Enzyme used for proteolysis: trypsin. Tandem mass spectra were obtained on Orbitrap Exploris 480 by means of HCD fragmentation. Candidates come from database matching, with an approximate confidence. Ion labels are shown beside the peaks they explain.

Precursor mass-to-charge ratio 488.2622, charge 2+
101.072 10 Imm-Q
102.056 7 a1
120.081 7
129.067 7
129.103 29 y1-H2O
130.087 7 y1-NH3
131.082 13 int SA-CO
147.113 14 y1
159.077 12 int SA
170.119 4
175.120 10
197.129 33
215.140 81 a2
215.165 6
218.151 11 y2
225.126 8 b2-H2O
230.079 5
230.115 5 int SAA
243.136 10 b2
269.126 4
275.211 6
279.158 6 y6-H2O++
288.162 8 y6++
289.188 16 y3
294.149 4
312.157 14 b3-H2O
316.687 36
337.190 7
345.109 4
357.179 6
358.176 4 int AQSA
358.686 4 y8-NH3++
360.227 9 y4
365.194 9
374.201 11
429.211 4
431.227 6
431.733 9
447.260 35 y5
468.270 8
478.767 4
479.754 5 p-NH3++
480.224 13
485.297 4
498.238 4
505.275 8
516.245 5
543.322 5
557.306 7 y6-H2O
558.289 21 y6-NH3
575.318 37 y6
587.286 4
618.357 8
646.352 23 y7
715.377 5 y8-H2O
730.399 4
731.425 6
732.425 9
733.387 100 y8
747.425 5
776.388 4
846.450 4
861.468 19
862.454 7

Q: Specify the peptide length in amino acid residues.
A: A total of 10 residues.

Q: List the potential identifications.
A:
#1 EISAQSAAAK (99%)

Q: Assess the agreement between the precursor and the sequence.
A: Computed m/z 488.2589, giving +6.7 ppm error.

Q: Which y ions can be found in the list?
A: y1, y2, y3, y4, y5, y6, y7 and y8.

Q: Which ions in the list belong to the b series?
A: b2.

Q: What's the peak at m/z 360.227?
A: The ion y4 accounts for m/z 360.227: the last 4 residues (AAAK), charge 1+.